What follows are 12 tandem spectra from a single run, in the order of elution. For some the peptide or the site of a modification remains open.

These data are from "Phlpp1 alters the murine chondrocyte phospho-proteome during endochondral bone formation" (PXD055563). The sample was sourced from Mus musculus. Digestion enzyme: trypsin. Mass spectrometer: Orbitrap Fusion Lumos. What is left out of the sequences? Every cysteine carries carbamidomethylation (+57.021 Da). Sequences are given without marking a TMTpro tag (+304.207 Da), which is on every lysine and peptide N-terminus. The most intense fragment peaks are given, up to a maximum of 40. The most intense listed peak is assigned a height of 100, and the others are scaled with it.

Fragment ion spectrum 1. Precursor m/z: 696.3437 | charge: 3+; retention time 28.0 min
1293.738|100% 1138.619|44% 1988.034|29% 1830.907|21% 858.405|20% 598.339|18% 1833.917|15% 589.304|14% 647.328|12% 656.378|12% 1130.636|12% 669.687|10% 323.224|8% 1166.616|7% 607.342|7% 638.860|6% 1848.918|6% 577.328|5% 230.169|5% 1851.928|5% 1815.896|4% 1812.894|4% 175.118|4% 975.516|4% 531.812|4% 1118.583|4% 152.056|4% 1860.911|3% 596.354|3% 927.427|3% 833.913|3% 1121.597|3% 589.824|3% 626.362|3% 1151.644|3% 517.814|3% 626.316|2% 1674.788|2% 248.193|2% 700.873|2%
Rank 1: not identified
Precursor neutral mass: 2086.009 Da

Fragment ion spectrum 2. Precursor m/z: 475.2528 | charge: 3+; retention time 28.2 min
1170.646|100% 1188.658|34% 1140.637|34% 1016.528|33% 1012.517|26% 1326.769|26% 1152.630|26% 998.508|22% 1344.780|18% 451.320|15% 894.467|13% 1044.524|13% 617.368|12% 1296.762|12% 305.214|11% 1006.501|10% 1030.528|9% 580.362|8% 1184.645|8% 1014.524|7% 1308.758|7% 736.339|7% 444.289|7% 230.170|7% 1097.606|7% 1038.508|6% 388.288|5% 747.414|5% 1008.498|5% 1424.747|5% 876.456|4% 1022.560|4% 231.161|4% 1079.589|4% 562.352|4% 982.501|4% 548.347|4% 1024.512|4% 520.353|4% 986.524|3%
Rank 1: none found
Precursor neutral mass: 1422.737 Da

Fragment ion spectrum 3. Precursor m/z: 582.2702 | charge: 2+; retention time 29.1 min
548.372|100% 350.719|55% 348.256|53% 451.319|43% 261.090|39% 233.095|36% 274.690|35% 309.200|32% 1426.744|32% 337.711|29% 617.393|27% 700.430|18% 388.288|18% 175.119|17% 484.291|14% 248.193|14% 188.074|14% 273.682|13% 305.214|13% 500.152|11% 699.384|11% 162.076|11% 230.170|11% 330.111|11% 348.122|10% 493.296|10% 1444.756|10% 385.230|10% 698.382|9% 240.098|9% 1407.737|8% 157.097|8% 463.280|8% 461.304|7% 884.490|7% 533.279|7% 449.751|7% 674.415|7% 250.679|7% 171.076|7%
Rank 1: no reliable match
Precursor neutral mass: 1162.526 Da

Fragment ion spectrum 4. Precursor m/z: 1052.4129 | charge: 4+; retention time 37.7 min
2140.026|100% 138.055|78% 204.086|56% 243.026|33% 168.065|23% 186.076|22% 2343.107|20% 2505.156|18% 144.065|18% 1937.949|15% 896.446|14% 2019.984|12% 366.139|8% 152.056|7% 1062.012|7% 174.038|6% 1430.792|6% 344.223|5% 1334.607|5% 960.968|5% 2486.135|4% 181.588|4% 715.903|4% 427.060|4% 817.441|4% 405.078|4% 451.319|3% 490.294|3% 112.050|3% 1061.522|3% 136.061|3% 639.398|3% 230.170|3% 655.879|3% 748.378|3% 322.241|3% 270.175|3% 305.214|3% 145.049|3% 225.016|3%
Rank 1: none found
Precursor neutral mass: 4205.622 Da

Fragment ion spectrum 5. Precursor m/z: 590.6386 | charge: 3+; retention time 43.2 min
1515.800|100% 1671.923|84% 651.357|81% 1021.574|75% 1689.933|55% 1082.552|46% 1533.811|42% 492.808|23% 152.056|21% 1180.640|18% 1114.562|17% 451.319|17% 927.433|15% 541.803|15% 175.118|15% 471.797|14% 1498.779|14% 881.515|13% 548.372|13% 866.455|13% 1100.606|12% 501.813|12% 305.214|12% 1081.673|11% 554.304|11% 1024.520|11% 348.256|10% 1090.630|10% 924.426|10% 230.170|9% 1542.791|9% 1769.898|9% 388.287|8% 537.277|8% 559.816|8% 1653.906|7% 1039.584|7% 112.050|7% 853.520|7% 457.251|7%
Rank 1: unidentified
Precursor neutral mass: 1768.894 Da

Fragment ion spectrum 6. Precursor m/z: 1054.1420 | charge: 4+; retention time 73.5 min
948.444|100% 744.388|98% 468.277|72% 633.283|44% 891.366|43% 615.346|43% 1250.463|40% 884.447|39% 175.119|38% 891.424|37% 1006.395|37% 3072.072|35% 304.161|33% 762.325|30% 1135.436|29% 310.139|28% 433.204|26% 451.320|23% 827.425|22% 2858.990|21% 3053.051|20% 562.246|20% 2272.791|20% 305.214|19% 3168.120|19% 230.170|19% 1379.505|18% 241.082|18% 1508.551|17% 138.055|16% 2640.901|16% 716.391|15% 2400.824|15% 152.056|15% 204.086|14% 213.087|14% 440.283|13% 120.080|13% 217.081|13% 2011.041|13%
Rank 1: unknown
Precursor neutral mass: 4212.539 Da

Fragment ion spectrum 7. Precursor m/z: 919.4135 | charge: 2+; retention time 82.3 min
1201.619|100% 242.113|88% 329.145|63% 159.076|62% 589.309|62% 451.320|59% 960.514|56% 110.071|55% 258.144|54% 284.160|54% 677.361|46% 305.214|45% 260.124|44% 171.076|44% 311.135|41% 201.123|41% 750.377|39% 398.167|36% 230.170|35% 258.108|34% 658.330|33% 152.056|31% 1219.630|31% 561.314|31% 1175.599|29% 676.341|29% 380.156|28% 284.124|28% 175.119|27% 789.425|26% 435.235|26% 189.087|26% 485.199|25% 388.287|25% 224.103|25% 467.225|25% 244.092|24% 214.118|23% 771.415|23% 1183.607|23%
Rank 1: no confident match
Precursor neutral mass: 1836.812 Da

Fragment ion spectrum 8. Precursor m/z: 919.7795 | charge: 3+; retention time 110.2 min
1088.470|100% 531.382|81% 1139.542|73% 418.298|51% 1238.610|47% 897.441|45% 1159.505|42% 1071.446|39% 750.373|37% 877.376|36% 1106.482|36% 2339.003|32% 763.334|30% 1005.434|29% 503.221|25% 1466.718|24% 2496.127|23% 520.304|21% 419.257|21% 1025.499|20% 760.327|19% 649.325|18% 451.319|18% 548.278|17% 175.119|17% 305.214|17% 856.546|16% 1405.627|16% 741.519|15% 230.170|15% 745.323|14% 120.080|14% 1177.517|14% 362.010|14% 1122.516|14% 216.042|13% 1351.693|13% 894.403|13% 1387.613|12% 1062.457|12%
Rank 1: unknown
Precursor neutral mass: 2756.317 Da

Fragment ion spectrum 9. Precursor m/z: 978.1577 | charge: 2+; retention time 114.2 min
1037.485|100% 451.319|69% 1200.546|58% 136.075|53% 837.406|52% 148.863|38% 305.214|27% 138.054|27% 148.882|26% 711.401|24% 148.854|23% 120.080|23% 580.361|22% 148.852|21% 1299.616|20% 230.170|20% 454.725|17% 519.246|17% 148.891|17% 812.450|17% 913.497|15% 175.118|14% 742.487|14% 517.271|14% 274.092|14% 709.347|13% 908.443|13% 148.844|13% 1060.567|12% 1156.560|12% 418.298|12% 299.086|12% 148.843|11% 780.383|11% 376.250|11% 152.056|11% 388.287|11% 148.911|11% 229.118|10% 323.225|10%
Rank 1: none found
Precursor neutral mass: 1954.301 Da

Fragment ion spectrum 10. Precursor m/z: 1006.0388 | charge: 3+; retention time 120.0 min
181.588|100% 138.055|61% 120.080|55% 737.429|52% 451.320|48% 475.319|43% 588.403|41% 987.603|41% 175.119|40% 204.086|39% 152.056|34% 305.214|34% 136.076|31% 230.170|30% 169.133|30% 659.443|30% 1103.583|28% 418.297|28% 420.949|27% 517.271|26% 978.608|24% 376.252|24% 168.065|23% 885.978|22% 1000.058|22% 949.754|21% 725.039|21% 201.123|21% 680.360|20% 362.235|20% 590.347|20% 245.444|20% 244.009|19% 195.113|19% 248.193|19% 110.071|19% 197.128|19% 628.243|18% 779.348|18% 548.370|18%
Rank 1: unidentified
Precursor neutral mass: 3015.095 Da

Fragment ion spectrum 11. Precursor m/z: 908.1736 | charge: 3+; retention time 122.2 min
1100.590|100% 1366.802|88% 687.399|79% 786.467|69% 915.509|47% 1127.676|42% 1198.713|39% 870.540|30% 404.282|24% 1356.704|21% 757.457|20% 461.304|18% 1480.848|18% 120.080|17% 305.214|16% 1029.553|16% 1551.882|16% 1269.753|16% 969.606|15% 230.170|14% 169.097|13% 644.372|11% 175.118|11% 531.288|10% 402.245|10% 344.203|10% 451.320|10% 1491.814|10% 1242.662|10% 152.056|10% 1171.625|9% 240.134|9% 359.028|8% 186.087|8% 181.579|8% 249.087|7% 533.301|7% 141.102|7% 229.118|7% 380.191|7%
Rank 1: no confident match
Precursor neutral mass: 2721.499 Da

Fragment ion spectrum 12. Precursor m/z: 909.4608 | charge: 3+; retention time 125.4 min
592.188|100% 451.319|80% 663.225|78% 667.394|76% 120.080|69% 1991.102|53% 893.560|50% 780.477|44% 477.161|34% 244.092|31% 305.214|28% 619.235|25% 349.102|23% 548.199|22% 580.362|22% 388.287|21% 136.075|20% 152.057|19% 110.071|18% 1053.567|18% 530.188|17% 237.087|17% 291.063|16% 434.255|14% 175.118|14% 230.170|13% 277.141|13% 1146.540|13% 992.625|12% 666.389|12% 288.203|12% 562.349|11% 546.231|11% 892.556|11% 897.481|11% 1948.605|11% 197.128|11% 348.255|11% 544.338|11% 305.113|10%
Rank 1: unassigned
Precursor neutral mass: 2725.361 Da